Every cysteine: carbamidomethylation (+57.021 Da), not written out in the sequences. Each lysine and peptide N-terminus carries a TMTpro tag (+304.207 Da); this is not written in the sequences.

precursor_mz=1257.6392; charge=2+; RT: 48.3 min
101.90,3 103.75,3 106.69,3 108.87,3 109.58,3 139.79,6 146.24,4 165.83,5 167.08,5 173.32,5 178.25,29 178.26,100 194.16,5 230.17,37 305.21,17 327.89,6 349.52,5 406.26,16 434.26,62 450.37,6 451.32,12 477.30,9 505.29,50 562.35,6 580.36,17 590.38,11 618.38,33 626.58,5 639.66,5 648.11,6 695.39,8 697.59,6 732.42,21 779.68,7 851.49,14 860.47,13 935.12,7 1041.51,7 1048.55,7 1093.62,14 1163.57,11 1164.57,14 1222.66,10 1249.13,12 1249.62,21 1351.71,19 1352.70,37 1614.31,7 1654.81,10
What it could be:
1. EAINQGMDEELERDEK [99%]
Elemental formula: C92[13C]14H174N24[15N]4O39S
Monoisotopic mass: 2513.2565 Da
Matched intensity: 56%
Backbone bonds with an ion: 13 of 15
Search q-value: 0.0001
Source protein: Pyruvate dehydrogenase E1 component subunit beta, mitochondrial (Pdhb, Q9D051)
Location: 37-52
Taxon: Mus musculus
Peak identities: 451.32 = y1, 580.36 = y2, 695.39 = y3, 851.49 = y4, 1093.62 = y6, 1222.66 = y7, 1351.71 = y8, 1654.81 = y11, 434.26 = b1, 505.29 = b2, 618.38 = b3, 732.42 = b4, 860.47 = b5, 1048.55 = b7, 1163.57 = b8, 562.35 = y2-H2O, 406.26 = a1, 477.30 = a2, 590.38 = a3, 1249.13 = parent-NH3++, 305.21 = cleaved tag, 1164.57 = b8 M+1, 1249.62 = parent-NH3++ M+1

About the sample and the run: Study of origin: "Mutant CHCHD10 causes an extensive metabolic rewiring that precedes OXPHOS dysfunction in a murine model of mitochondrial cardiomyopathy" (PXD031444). The sample was prepared from Mus musculus. Sample details: material: heart. The digestion used trypsin. Which instrument and fragmentation? Orbitrap Fusion Lumos and HCD.